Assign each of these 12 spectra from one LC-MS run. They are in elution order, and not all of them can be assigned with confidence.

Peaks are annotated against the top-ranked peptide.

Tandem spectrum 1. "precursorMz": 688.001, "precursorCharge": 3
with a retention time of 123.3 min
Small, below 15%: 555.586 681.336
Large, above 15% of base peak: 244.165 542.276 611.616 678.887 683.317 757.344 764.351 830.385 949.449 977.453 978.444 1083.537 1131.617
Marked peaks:
* 757.344 = y7
* 1083.537 = y10 +PTK
* 542.276 = y10++
* 683.317 = b5
* 830.385 = b6 +F
* 977.453 = b7 +F
* 681.336 = parent-H2O+++
Assignment: RYSFEFFPTKTDAGHEK with an M+2 precursor - good, 90%
Mods: none
Source protein: Methylenetetrahydrofolate reductase (metF, Q88D51)
Measured neutral mass: 2060.981 Da (M+2 peak)

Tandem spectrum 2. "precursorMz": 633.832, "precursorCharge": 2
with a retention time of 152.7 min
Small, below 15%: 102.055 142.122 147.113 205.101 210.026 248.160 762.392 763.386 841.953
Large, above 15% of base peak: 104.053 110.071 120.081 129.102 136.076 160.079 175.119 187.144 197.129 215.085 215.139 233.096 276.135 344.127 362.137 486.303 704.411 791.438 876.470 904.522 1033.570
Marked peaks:
* 175.119 = y1 +R
* 486.303 = y4 +PIT
* 704.411 = y6 +AF
* 791.438 = y7 +S
* 904.522 = y8 +L
* 1033.570 = y9 +E
* 233.096 = b2 +MT
* 362.137 = b3 +E
* 215.085 = b2-H2O
* 344.127 = b3-H2O
* 205.101 = a2
* 187.144 = int(IT-CO)
* 197.129 = int(IT-H2O)
* 215.139 = int(IT)
* 102.055 = immonium E
* 104.053 = immonium M
* 120.081 = immonium F
Assignment: MTELSAFPITR with an M+1 precursor - firm, 99%
Mods: none
Source protein: Glutathione S-transferase family protein (PP_4104, Q88FJ1)
Measured neutral mass: 1265.649 Da (M+1 peak)

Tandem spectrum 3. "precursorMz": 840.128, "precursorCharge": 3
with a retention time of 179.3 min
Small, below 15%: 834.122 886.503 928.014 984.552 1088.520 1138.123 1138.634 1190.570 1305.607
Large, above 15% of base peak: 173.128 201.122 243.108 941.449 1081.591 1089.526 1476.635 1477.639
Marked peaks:
* 928.014 = y17++
* 984.552 = y18++ +L
* 1081.591 = y20++ +GH
* 1138.123 = y21++ +I
* 243.108 = b2 +NQ
* 834.122 = parent-NH3+++
* 1138.634 = y21++ 13C
Assignment: NQIGHLTLNRPAGLNALTLDMVR with an M+1 precursor - tentative, 60%
Measured neutral mass: 2517.362 Da (M+1 peak)

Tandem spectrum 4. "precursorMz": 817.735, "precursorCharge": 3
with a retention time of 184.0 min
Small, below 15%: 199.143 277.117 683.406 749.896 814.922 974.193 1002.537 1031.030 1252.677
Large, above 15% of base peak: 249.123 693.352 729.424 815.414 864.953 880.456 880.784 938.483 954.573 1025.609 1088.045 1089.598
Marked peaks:
* 729.424 = y6
* 693.352 = y12++
* 749.896 = y13++ +I
* 815.414 = y14++ +M
* 864.953 = y15++ +V
* 938.483 = y16++ +F
* 1031.030 = y18++ +GQ
* 1088.045 = y19++ +N
* 277.117 = b2 +FE
* 249.123 = a2
Assignment: FENGQFVMIGLQQDN[+0.9840]GRPLMR - good, 85%
Mods: deamidation on N15
Source protein: Ferredoxin--NADP reductase (fpr-I, Q88MD5)
Measured neutral mass: 2450.183 Da

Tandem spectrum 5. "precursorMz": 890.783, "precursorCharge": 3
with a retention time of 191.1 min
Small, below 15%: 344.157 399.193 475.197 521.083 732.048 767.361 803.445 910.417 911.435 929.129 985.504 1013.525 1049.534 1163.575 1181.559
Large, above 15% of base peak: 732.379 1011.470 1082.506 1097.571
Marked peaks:
* 803.445 = y14++
* 1013.525 = y18++
* 1097.571 = y20++ +PA
* 344.157 = b4
* 475.197 = b5 +M
Assignment: SAANMPAGFTDYKVADISLAAWGRR with an M+2 precursor - tentative, 60%
Measured neutral mass: 2669.327 Da (M+2 peak)

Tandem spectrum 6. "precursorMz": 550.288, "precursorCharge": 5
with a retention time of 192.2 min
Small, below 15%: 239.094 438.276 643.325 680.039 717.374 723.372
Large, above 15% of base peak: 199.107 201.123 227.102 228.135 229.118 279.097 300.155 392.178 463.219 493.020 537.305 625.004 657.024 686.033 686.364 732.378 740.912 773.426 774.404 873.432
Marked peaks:
* 537.305 = y5
* 773.426 = y7 +HV
* 740.912 = y13++
* 657.024 = y17+++
* 686.033 = y18+++ +S
* 279.097 = b2 +YD
* 392.178 = b3 +L
* 463.219 = b4 +A
* 199.107 = int(PE-CO)
* 201.123 = int(VT)
* 227.102 = int(PE)
* 229.118 = int(DL)
* 300.155 = int(DLA)
* 686.364 = y18+++ 13C
Assignment: YDLAVESPEYVKELVTHHVGGYLK with an M+1 precursor - good, 90%
Mods: none
Source protein: UPF0313 protein PP_4872 (PP_4872, Q88DF3)
Measured neutral mass: 2746.404 Da (M+1 peak)

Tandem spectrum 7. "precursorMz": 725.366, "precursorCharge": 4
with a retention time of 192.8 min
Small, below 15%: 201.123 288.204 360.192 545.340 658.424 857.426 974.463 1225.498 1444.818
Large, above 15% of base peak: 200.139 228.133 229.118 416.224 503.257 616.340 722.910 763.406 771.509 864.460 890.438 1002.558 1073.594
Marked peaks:
* 288.204 = y2 +IR
* 545.340 = y4 +KE
* 658.424 = y5 +I
* 771.509 = y6 +L
* 1444.818 = y12
* 722.910 = y12++
* 857.426 = y22+++
* 890.438 = y23+++ +V
* 228.133 = b2 +NI
* 200.139 = a2
Assignment: NIVDGDHRMEPGMPESFNVLIKEIR with an M+2 precursor - fair, 80%; alternatively N[+0.9840]IVDGDHRMEPGMPESFNVLIKEIR with an M+1 precursor - speculative, 10%
The 1 Da shift has two readings: isotope or deamidation.
Source protein: DNA-directed RNA polymerase subunit beta (rpoB, Q88QP2)
Measured neutral mass: 2897.435 Da (M+2 peak)

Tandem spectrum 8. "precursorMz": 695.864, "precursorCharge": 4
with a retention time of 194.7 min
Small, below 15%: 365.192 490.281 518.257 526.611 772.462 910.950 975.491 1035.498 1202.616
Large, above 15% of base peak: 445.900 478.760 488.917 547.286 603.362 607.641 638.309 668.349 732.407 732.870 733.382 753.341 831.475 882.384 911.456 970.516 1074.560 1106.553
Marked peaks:
* 490.281 = y4
* 603.362 = y5 +L
* 732.407 = y6 +E
* 831.475 = y7 +V
* 1074.560 = y9 +DQ
* 1202.616 = y10 +Q
* 478.760 = b9++
* 547.286 = b10++ +H
* 365.192 = b10+++
* 668.349 = b12++ +IE
* 445.900 = b12+++
* 732.870 = b13++ +E
* 488.917 = b13+++
* 526.611 = b14+++ +I
* 910.950 = b16++ +QD
* 607.641 = b16+++
* 911.456 = b16++ 13C
Assignment: RRMPSGGTIHIEEIQDQVELALMR with an M+1 precursor - good, 90%
Mods: none
Source protein: Ribonucleoside-diphosphate reductase (nrdA, Q88NM8)
Measured neutral mass: 2779.427 Da (M+1 peak)

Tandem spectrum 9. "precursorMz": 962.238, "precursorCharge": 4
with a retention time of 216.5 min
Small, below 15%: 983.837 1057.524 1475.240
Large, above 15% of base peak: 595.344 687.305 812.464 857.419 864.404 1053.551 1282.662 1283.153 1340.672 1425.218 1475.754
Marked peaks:
* 857.419 = y8
* 1282.662 = y22++
* 1425.218 = y25++ +GLD
* 687.305 = b7
* 1053.551 = b11
* 595.344 = int(PLVGLD)
* 1283.153 = y22++ 13C
Assignment: ALADC[+57.0215]GVPLVGLDPAMTLVYRQEYQKVPGLEGC[+57.0215]PK with an M+1 precursor - speculative, 30%; alternatively ALADC[+57.0215]GVPLVGLDPAMTLVYRQEYQ[+0.9840]KVPGLEGC[+57.0215]PK - speculative, 10%; alternatively ALADC[+57.0215]GVPLVGLDPAMTLVYRQ[+0.9840]EYQKVPGLEGC[+57.0215]PK - speculative, 10%
Measured neutral mass: 3844.923 Da (M+1 peak)

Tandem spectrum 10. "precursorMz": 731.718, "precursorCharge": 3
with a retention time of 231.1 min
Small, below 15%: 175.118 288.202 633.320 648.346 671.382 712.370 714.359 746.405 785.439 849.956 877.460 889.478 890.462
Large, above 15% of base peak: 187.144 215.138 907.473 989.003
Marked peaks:
* 175.118 = y1 +R
* 288.202 = y2 +L
* 671.382 = y12++
* 785.439 = y14++ +LD
* 849.956 = y15++ +E
* 907.473 = y16++ +D
* 989.003 = y17++ +Y
* 215.138 = b2 +TI
* 187.144 = a2
Assignment: TIYDELDLLREAANASQLR with an M+2 precursor - good, 90%
Mods: none
Source protein: Probable protein kinase UbiB (ubiB, A5WA47)
Measured neutral mass: 2192.132 Da (M+2 peak)

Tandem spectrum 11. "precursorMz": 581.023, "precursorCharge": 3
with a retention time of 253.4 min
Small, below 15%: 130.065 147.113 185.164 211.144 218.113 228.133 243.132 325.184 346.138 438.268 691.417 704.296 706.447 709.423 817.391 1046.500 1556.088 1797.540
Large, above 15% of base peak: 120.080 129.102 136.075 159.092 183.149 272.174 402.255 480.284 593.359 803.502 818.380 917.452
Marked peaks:
* 147.113 = y1 +K
* 480.284 = y4 +GYL
* 593.359 = y5 +I
* 706.447 = y6 +I
* 803.502 = y7 +P
* 402.255 = y7++
* 325.184 = b3 +NPI
* 438.268 = b4 +L
* 709.423 = b7 +VTA
* 129.102 = y1-H2O
* 691.417 = b7-H2O
* 183.149 = int(PI-CO)
* 211.144 = int(PI)
* 228.133 = int(LN)
* 136.075 = immonium Y
Assignment: NPILVTALNPIIGYLK with an M+2 precursor - firm, 99%
Mods: none
Source protein: Fumarate hydratase class II (fumC-I, Q88PA6)
Measured neutral mass: 1740.047 Da (M+2 peak)

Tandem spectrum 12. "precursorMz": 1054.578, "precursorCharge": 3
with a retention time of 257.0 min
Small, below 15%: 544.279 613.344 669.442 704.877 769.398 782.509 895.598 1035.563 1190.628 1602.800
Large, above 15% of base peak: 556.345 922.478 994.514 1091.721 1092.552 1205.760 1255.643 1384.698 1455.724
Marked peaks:
* 556.345 = y6
* 669.442 = y7 +L
* 782.509 = y8 +I
* 895.598 = y9 +I
* 1091.721 = y11 +PV
* 1205.760 = y12 +N
* 994.514 = b9
* 1190.628 = b11 +PV
* 704.877 = b13++ +FA
* 769.398 = b14++ +E
* 544.279 = int(PVFAE)
Assignment: MAAERPQPIPVFAEMSSINPVIILPGALAK with an M+1 precursor - good, 90%
Mods: none
Source protein: 2,5-dioxovalerate dehydrogenase (PP_3602, Q88GW5)
Measured neutral mass: 3160.712 Da (M+1 peak)

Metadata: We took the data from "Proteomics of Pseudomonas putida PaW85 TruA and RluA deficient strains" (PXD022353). The biological source of the sample is Pseudomonas putida KT2440. Experimental condition: strain: PaW85 (KT2440 isogenic); material: whole cells; genotype: truA deletion; medium: M9 glucose + casamino acids; time: mid-log phase. Protease used: trypsin. Instrument: LTQ Orbitrap XL.